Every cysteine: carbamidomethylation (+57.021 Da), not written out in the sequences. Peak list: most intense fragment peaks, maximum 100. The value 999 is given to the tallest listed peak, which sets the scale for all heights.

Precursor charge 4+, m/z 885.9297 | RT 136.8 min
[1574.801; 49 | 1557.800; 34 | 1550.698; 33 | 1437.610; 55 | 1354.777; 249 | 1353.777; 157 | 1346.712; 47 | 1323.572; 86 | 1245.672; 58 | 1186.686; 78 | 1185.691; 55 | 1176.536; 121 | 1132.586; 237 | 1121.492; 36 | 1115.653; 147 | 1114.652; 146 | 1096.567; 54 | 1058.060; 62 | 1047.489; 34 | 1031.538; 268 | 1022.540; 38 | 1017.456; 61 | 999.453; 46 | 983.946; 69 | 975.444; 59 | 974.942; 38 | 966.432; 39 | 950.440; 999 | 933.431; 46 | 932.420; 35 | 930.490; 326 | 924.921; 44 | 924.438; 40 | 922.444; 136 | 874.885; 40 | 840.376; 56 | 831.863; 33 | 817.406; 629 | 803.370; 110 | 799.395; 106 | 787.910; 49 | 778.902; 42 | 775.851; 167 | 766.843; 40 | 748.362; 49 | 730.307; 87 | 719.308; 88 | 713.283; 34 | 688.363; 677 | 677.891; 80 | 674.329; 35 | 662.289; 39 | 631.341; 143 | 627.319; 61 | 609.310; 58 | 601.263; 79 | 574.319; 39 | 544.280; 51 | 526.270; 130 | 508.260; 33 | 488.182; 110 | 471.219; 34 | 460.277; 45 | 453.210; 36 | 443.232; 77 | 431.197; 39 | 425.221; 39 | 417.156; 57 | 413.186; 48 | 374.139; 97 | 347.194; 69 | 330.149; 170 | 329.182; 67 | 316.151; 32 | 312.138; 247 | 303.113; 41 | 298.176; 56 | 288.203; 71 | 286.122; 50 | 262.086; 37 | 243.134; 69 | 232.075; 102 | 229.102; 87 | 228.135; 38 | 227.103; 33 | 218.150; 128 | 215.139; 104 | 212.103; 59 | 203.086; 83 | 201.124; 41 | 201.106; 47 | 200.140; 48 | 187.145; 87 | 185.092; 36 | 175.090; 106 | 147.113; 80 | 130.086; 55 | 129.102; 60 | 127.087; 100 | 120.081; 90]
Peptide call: AMTVDREFPEM(ox)NLESVTPMTLTTLEGGNLEAK (prob. 99%)
PTMs: oxidation on M11; Formula: C150H246N38O54S3; Error: +1.8 ppm; Intensity explained: 76%; Measured neutral mass: 3539.690 Da
Explained peaks: 120.081 = immonium F, 129.102 = y1-H2O, 130.086 = y1-NH3, 147.113 = y1, 175.090 = a2, 187.145 = internal TL-CO, 200.140 = y2-H2O, 201.106 = internal PM-CO, 201.124 = y2-NH3, 203.086 = b2, 215.139 = internal TL, 218.150 = y2, 227.103 = internal PE, 228.135 = internal NL, 229.102 = internal PM, 243.134 = internal LE, 262.086 = internal M(ox)N, 286.122 = b3-H2O, 298.176 = internal VTP, 312.138 = internal TPM-H2O, 316.151 = internal TVD, 329.182 = y3-H2O, 330.149 = internal TPM, 347.194 = y3, 374.139 = internal PEM(ox), 431.197 = internal TPMT, 443.232 = internal PMTL, 460.277 = y4, 488.182 = internal PEM(ox)N, 544.280 = internal PMTLT, 574.319 = y5, 601.263 = internal PEM(ox)NL, 631.341 = y6, 662.289 = b11²⁺, 674.329 = b6, 688.363 = y7, 719.308 = b12²⁺, 730.307 = internal PEM(ox)NLE, 766.843 = b13-H2O²⁺, 775.851 = b13²⁺, 778.902 = y15-H2O²⁺, 787.910 = y15²⁺, 799.395 = y8-H2O, 803.370 = b7, 817.406 = y8, 831.863 = b14-NH3²⁺, 840.376 = b14²⁺, 874.885 = b15-H2O²⁺, 922.444 = a8, 930.490 = y9, 933.431 = b16²⁺, 950.440 = b8, 974.942 = b17-H2O²⁺, 975.444 = b17-NH3²⁺, 983.946 = b17²⁺, 1031.538 = y10, 1047.489 = b9, 1132.586 = y11, 1176.536 = b10, 1245.672 = y12, 1323.572 = b11, 1346.712 = y13, 1437.610 = b12, 1550.698 = b13, 1574.801 = y15

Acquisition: In terms of species, the sample is from Homo sapiens. Recorded for this sample: material: stimulated saliva; extract: LysC and trypsin digest; method: nano-LC C18 reversed phase, Q Exactive HF, top12 DDA HCD. The sample was digested using trypsin. Tandem mass spectra were obtained by HCD.